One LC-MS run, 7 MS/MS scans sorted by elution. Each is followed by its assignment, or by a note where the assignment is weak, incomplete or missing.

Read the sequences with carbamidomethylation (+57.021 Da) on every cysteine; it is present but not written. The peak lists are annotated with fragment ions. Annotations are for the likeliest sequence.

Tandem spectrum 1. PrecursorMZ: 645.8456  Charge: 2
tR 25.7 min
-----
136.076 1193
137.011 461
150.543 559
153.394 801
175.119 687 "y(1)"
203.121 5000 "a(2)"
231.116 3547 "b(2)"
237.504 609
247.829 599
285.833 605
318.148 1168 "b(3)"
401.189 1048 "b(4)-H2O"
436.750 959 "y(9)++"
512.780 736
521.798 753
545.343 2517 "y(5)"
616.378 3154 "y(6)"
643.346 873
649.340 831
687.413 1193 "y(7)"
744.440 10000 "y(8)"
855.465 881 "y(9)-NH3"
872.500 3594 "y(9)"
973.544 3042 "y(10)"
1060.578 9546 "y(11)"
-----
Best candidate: MVSTQGAAGSIIR, probability 99%
Modifications: none
Error: +0.4 ppm
Intensity explained: 85%
Cleavages seen: 8 of 12
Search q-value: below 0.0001

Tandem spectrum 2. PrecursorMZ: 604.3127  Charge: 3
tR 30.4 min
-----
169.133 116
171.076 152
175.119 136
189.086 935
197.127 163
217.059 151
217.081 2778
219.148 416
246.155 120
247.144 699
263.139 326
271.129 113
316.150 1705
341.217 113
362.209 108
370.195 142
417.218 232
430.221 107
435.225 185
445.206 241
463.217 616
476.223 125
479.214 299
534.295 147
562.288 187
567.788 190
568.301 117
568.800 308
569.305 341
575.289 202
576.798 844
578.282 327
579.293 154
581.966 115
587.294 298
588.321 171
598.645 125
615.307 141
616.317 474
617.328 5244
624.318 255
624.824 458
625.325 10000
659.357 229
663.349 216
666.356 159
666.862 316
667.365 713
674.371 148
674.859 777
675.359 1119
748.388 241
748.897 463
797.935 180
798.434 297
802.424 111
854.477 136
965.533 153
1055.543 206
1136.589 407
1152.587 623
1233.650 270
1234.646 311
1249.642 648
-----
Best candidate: unidentified

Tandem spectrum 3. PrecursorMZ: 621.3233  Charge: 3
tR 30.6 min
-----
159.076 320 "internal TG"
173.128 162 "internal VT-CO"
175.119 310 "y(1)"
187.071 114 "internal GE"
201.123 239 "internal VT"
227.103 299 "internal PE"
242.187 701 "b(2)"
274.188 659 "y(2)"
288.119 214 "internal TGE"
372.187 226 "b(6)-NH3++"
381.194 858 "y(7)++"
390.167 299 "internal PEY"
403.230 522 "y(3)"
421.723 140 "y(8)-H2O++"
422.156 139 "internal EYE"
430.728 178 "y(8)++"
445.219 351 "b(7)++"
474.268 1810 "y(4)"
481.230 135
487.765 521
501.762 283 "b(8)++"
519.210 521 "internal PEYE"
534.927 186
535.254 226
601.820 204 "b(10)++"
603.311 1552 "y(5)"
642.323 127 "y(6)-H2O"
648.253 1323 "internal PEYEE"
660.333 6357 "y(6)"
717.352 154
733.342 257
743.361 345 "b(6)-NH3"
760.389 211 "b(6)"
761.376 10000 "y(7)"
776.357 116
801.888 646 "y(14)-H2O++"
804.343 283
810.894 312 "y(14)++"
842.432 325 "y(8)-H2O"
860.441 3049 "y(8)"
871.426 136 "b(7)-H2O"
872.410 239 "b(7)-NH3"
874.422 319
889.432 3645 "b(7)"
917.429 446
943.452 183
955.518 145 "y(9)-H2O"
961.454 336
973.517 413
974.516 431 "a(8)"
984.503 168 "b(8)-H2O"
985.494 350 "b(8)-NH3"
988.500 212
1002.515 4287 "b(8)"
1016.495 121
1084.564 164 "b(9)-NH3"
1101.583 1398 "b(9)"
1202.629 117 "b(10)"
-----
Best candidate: LKPEYEEIVTGEAEVR, probability 99%
Modifications: none
Error: +0.6 ppm
Intensity explained: 92%
Cleavages seen: 11 of 15
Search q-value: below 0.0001

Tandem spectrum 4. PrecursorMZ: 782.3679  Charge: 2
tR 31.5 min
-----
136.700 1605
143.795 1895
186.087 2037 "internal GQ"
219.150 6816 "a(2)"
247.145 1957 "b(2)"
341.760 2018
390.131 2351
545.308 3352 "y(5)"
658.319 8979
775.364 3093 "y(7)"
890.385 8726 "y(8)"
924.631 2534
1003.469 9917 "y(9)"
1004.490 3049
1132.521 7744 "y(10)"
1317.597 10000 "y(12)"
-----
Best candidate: VFGQELDDDGN[Deamidated]VVR, probability 85%
Modifications: deamidation on N11
Error: -0.0 ppm
Intensity explained: 71%
Cleavages seen: 6 of 13
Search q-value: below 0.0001

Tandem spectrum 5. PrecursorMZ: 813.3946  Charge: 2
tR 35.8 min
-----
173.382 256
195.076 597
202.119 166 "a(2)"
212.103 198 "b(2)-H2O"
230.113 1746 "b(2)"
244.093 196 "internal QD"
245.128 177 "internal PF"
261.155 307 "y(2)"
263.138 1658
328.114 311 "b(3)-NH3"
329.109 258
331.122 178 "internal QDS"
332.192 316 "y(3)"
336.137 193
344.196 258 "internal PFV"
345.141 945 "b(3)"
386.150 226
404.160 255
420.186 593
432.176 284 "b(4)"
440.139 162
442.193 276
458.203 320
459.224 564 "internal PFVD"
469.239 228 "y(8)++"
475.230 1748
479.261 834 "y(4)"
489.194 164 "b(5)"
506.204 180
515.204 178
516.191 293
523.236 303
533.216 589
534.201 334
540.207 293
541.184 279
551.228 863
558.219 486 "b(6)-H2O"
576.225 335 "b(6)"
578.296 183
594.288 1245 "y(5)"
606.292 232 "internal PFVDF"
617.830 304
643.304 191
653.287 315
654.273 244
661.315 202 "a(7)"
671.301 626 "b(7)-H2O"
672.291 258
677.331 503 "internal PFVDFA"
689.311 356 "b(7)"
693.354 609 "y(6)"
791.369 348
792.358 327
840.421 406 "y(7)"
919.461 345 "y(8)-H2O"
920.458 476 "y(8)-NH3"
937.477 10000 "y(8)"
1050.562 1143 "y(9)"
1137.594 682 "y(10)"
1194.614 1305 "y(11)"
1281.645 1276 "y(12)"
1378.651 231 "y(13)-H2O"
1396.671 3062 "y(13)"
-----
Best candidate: TQDSGSIPFVDFANK, probability 99%
Modifications: none
Error: +0.8 ppm
Intensity explained: 72%
Cleavages seen: 12 of 14
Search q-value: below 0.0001

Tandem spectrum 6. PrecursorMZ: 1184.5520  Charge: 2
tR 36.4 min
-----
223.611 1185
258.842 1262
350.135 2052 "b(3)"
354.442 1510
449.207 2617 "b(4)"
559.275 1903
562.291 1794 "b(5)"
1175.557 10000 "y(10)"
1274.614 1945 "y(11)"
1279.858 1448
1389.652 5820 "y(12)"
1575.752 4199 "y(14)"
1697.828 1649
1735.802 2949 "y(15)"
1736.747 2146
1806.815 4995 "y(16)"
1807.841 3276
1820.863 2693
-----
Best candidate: GYEVIACSVDVGQQ[Deamidated]EDLTEVR, probability 40%; GYEVIACSVDVGQ[Deamidated]QEDLTEVR, probability 40%

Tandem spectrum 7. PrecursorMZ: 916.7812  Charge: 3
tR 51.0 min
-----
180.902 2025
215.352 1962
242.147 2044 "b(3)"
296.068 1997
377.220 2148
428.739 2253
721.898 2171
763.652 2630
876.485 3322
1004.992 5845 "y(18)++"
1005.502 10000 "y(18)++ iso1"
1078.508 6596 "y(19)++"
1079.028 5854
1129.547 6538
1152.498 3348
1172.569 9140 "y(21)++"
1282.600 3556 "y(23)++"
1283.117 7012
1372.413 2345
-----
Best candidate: LAGYSTFGNFSN[Deamidated]RPAEELAAFLSER, probability 30%; LAGYSTFGN[Deamidated]FSNRPAEELAAFLSER, probability 20%

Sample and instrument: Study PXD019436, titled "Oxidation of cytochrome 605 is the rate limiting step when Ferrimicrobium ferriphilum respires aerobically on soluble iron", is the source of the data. Species: Ferrimicrobium acidiphilum DSM 19497. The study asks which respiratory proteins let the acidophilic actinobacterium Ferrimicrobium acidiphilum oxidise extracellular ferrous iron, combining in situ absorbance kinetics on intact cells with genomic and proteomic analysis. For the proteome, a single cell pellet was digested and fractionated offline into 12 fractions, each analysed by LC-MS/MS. Conditions of this sample: strain: DSM 19497; material: cells. Enzymatic digestion was performed using trypsin. Mass spectrometer: Orbitrap Fusion. Fragmentation method: HCD.